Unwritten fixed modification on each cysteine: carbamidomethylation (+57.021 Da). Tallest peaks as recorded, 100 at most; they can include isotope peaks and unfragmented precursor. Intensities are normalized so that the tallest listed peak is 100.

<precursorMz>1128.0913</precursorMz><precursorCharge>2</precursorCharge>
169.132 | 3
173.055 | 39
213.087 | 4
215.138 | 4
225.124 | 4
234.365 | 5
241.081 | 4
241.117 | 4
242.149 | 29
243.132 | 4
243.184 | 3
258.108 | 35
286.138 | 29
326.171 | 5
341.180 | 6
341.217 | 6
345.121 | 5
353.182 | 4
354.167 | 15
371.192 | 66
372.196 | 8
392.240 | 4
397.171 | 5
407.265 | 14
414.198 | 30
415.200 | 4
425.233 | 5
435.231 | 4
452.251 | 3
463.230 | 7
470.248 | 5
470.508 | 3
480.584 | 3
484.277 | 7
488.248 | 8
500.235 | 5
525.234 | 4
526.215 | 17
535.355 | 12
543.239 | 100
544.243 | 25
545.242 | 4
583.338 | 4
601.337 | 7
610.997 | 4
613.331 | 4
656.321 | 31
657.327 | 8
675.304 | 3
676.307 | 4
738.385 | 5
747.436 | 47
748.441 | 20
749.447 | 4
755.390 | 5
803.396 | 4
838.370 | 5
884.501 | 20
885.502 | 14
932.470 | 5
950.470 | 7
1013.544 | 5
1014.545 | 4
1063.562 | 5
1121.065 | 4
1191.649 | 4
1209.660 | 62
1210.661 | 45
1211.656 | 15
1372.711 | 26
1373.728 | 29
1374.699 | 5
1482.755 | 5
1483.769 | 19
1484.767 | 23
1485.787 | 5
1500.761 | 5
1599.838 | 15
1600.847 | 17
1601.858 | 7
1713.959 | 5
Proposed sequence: (+43.01)-ELQELVQYPVEHPDKFLK
Confidence: 0.99
Close rivals: n/a
Intensity explained: 84%; Bonds covered: 14 of 17; Protein: Transitional endoplasmic reticulum ATPase (VCP, P55072); Location: 488-505; Observed mass: 2254.168 Da; Residues the ladder does not order: P9-V10, F16-K18
Identified fragments:
mz,ion
543.239,b4
371.192,int(LQE)
1209.660,y10
747.436,y6
1210.661,y10 isotope
173.055,b1
258.108,int(QE)
656.321,b5
414.198,b3
242.149,int(LQ)
286.138,b2
1372.711,y11
544.243,b4 isotope
1484.767,y12-NH3 isotope
748.441,y6 isotope
884.501,y7
1483.769,y12-NH3
1600.847,y13 isotope
526.215,b4-NH3
1211.656,y10 2nd isotope
1599.838,y13
407.265,y3
885.502,y7 isotope
535.355,y4
372.196,int(LQE) isotope
657.327,b5 isotope
488.248,int(VQYP)
1601.858,y13 2nd isotope
484.277,int(LQEL)
463.230,int(PVEH)
341.180,int(PDK)
341.217,int(LVQ)
397.171,b3-NH3
1013.544,y8
1482.755,y12-H2O
326.171,int(PVE)
1500.761,y12
755.390,b6
1191.649,y10-H2O
225.124,int(EL-H2O)
1014.545,y8 isotope
215.138,int(EL-CO)
415.200,b3 isotope
243.132,int(EL)
749.447,y6 2nd isotope
525.234,b4-H2O
353.182,int(LQE-H2O)
545.242,b4 2nd isotope
803.396,b13++
213.087,int(PD)
675.304,int(PVEHPD)

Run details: The sample under study is from Homo sapiens. Enzyme used for proteolysis: trypsin. Fragmentation used: HCD.